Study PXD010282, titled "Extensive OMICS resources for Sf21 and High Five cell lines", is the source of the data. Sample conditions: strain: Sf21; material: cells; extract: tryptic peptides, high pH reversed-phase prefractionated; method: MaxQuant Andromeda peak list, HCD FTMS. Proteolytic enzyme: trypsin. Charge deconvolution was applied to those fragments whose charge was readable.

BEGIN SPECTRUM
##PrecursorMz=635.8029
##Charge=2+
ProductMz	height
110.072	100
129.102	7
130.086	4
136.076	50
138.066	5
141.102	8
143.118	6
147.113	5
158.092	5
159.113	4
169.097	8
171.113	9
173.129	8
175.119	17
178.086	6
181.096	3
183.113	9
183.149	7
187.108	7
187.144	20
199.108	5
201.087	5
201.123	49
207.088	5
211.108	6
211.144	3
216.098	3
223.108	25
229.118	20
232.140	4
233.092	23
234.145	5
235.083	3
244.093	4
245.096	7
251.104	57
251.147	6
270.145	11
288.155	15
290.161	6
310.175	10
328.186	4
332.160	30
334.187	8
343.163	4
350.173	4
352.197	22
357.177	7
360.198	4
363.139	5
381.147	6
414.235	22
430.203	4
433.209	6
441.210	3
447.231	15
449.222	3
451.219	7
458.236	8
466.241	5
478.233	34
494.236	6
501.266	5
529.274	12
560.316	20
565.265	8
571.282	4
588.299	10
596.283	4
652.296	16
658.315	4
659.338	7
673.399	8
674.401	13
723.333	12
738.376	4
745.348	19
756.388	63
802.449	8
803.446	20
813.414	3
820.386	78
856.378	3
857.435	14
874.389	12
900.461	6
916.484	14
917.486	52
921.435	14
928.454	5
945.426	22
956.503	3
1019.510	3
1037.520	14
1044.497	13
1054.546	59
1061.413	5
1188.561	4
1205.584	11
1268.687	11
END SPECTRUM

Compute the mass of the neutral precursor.
1269.591 Da, found by subtracting 1.00728 from the m/z and multiplying the difference by 2.

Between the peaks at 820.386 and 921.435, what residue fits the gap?
Difference 101.049, in line with threonine (T) (residue mass 101.048).

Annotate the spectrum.
147.113 y1, 234.145 y2, 478.233 y4, 565.265 y5, 652.296 y6, 723.333 y7, 820.386 y8, 921.435 y9, 251.104 b2, 350.173 b3, 451.219 b4, 129.102 y1-18, 130.086 y1-17, 414.235 y4-64, 501.266 y5-64, 588.299 y6-64, 659.338 y7-64, 756.388 y8-64, 857.435 y9-64, 956.503 y10-64, 233.092 b2-18, 332.160 b3-18, 433.209 b4-18, 223.108 a2, 270.145 internal TPA, 288.155 internal SVT, 343.163 internal PASS, 357.177 internal TPAS, 136.076 imm(Y)

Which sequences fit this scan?
YSVTPASSPM(ox)SK
Certainty: high

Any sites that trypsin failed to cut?
None.

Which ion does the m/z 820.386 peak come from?
The signal at m/z 820.386 is annotated y8: the last 8 residues (PASSPMSK), charge 1+.

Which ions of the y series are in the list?
y1, y2, y4, y5, y6, y7, y8 and y9.

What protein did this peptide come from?
Uncharacterized protein LOC118275337 (LOC118275337, A0A9R0DDE1, Spodoptera frugiperda), residues 48 to 59 (other genes whose proteins hold it: 1).